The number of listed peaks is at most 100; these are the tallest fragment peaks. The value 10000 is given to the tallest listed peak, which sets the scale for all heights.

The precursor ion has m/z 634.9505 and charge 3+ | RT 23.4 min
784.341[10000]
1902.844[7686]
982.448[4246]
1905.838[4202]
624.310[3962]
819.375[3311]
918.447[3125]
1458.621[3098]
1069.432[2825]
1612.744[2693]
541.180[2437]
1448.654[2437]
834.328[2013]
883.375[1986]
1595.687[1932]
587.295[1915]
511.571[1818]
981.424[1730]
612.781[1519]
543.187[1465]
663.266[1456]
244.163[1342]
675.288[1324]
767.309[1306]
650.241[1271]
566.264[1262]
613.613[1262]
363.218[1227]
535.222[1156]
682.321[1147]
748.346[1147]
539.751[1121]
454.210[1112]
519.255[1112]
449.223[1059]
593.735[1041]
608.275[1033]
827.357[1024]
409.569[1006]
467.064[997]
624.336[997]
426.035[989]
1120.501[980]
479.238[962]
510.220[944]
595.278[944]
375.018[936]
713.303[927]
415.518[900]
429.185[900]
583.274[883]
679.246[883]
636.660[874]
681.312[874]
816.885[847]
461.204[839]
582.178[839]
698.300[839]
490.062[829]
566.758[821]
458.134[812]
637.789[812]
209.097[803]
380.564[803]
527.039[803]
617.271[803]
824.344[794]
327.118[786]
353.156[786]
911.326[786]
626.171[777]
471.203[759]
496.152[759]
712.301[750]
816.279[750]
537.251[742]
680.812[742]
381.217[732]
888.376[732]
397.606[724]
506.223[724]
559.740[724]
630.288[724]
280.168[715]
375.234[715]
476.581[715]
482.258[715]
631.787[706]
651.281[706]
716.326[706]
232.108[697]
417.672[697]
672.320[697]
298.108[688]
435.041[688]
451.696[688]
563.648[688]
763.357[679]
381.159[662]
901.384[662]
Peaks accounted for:
- 244.163: y2
- 624.310: y6
- 784.341: y7
- 461.204: y8++
- 612.781: y11++
- 681.312: y12++
- 1448.654: y13
- 1595.687: y14
- 883.375: b8
- 982.448: b9
- 767.309: y7-NH3
- 819.375: b8-CH4SO
- 918.447: b9-CH4SO
- 1458.621: b14-CH4SO
- 280.168: a3
- 1902.844: precursor
- 429.185: internal-SHFG
- 471.203: internal-VM(ox)SH
Best match: (pyro)-QPVM(ox)SHFGVHC(cam)GADHPK
Assignment confidence: 0.99
PTMs: cyclisation to pyroglutamate on the N-terminus, oxidation on M4 and carbamidomethylation on C11
Molecular formula: C82H119N25O24S2
Calculated monoisotopic mass: 1901.8301 Da
Precursor mass error: -0.2 ppm
Share of listed intensity explained: 37%
Bond coverage: 9 of 16
Protein match: trypsin (cfi, A0A8D0DBK5)
Precursor neutral mass: 1901.830 Da

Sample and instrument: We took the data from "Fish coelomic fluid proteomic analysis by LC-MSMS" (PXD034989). Proteins were proteolysed with trypsin. The measurements were made on timsTOF Pro.